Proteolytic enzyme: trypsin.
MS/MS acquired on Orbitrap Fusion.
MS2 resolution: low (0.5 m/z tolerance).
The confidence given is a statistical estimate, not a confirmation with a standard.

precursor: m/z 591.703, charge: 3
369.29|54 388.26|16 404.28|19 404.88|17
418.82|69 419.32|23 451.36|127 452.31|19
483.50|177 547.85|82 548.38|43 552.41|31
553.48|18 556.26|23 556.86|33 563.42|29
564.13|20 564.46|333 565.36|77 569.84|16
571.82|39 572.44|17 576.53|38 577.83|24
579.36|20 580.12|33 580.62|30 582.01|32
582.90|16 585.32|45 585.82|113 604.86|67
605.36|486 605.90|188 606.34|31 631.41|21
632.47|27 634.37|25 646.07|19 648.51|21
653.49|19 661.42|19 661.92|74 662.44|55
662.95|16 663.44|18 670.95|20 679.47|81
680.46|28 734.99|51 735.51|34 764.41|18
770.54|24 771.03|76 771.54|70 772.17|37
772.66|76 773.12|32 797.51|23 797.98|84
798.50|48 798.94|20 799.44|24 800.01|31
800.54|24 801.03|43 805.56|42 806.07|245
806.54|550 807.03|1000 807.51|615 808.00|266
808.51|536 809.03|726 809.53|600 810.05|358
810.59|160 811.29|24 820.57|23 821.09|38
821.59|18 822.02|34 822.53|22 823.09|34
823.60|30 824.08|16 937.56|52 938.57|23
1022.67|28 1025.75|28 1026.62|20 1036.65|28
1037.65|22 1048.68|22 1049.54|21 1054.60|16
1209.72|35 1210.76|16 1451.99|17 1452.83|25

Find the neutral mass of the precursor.
Evaluating 3 × (m/z − 1.00728) gives 1772.087 Da.

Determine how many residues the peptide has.
Its length is 7 residues.

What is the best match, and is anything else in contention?
(tmtpro)-K(tmtpro)VEEDLK(tmtpro)
Assignment confidence: 99%
Other possibilities: none close

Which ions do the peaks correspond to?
{"y1 +K(tmtpro)": 451.36, "y2 +L": 564.46, "y3 +D": 679.47, "y5 +EE": 937.56, "y6 +V": 1036.65, "b1 2+ +(tmtpro)-K(tmtpro)": 369.29, "b2 2+ +V": 418.82, "b3 2+ +E": 483.50, "b4 2+ +E": 547.85, "b5 +D": 1209.72, "b5 2+": 605.36, "b6 2+ +L": 661.92, "precursor-H2O 3+": 585.82, "y1 M+1": 452.31, "y2 M+1": 565.36, "y3 M+1": 680.46, "y5 M+1": 938.57, "y6 M+1": 1037.65, "b5 M+1": 1210.76}

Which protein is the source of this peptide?
STI1 domain-containing protein (EGK_03075, G7N3X8), residues 64 to 70 (shared; other genes: 2).